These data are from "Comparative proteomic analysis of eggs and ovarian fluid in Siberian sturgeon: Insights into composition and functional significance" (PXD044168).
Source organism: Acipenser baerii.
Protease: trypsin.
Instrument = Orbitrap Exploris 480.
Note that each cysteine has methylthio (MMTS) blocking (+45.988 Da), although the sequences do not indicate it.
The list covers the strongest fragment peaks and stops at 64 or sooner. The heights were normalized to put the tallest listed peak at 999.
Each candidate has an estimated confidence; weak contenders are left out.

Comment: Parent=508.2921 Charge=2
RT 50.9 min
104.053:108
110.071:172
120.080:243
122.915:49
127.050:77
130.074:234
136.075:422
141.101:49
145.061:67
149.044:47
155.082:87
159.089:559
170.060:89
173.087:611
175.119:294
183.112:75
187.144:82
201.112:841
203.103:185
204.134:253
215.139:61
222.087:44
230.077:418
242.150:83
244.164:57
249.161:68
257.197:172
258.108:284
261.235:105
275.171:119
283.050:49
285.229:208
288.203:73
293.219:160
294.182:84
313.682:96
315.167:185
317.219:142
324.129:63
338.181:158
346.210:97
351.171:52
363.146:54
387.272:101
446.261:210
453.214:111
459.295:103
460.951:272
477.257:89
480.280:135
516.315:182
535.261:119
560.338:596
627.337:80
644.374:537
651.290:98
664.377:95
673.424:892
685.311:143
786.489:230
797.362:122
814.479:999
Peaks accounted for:
275.171 → y3+
346.210 → y4+
459.295 → y5+
560.338 → y6+
673.424 → y7+
230.077 → b3+
145.061 → a2+
Proposed peptide: DGGLLTLAGAK
Probability: 99%
Also possible: none close
Mods: none | Precursor mass error: -1.3 ppm | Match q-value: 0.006 | Observed mass: 1014.570 Da | Order not shown by the fragments: D1-G3, G9-K11